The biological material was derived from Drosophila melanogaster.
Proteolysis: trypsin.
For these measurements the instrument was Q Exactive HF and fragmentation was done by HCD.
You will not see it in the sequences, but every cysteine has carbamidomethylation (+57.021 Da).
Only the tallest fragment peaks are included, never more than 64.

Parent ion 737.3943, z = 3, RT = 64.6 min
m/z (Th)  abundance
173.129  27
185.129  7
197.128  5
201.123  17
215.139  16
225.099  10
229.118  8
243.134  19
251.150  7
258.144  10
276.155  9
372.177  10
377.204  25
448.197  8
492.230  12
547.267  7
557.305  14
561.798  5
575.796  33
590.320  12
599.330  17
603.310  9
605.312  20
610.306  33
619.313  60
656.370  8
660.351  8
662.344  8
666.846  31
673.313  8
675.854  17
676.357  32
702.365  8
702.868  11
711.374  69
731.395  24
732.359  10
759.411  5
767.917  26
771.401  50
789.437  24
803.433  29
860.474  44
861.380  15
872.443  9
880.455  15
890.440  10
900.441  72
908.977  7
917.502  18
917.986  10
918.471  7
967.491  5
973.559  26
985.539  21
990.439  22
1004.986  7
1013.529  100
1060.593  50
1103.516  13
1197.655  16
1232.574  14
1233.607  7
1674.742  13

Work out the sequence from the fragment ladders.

For precursor m/z 737.3943 and charge 3+: neutral mass 2209.161 Da.

y series, read from the C-terminus, starting from water plus a proton (19.018):
y2 276.155: +257.137 = a gap, perhaps E + K, or R + T
y3 377.204: +101.049 = T
y4 492.230: +115.026 = D
y5 605.312: +113.082 = L/I
y6 676.357: +71.045 = A
y7 789.437: +113.080 = L/I
y8 860.474: +71.037 = A
y9 973.559: +113.085 = L/I
y10 1060.593: +87.034 = S
y11 1197.655: +137.062 = H
Delta mass, final y ion to intact peptide (MH+): 1012.51 = a gap of unknown composition

Beginning at a proton (1.007), read the b ions from the N-terminus:
b? 557.305: +556.298 = a gap of unknown composition
b? 656.370: +99.065 = V
b? 771.401: +115.031 = D
b? 900.441: +129.040 = E
b? 1013.529: +113.088 = L/I

Partial sequence: {556.298}VDELHSLALALDT{257.137}. Any L could be I.

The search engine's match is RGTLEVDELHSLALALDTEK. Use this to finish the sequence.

Gap 556.298 -> RGTLE (556.297)
Gap 257.137 -> EK (257.138)
Total: 2209.159 Da calculated, 2209.161 Da from the precursor.

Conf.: 99%
Ions assigned:
int. SL-CO: 173.129
int. LA: 185.129
int. TL-H2O: 197.128
int. SL: 201.123
int. TL: 215.139
int. HS: 225.099
int. EV: 229.118
int. LE: 243.134
int. LH: 251.150
y2-H2O: 258.144
y2: 276.155
y3: 377.204
y4: 492.230
b5: 557.305
b10^2: 575.796
y11-H2O^2: 590.320
y11^2: 599.330
y5: 605.312
b11-H2O^2: 610.306
b11^2: 619.313
b6: 656.370
b12-H2O^2: 666.846
b12^2: 675.854
y6: 676.357
b13-H2O^2: 702.365
b13-NH3^2: 702.868
b13^2: 711.374
precursor-H2O^3: 731.395
b14-NH3^2: 759.411
b14^2: 767.917
b7: 771.401
y7: 789.437
b15^2: 803.433
y8: 860.474
a8: 872.443
b8: 900.441
b17-NH3^2: 908.977
y9: 973.559
a9: 985.539
b9: 1013.529
y10: 1060.593
y11: 1197.655
Probable second peptide in the scan: YFHVIVTGPNDSPFEGGVFK, charge 3, m/z 737.37; its peaks: b3 448.197, b4 547.267, b5 660.351, y8 880.455, y9 967.491